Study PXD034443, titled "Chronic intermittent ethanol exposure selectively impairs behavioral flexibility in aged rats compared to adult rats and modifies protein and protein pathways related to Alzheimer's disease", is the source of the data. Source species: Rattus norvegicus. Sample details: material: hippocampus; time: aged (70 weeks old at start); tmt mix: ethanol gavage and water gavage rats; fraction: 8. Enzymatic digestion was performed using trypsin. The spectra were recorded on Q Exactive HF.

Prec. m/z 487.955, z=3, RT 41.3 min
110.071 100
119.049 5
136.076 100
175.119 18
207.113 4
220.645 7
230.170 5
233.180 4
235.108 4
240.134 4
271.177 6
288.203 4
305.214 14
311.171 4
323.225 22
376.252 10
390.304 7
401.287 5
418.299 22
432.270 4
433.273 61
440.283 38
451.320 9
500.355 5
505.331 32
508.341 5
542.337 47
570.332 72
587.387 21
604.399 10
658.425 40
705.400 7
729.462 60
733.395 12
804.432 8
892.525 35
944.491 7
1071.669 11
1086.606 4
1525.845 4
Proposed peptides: {"[TMTpro]-AGHYAASVIIR": "99%"}
PTMs: a TMTpro tag on the N-terminus | Explained intensity: 77% | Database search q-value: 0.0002
Peak labels:
y1 175.119
y2 288.203
y3 401.287
y4 500.355
y5 587.387
y6 658.425
y7 729.462
y8 892.525
y10 1086.606
b1 376.252
b2 433.273
b3 570.332
b4 733.395
b5 804.432
y2-NH3 271.177
b7-H2O 944.491
a3 542.337
a4 705.400
int. YA-CO 207.113
int. YA 235.108
immonium H 110.071
immonium Y 136.076
whole tag 305.214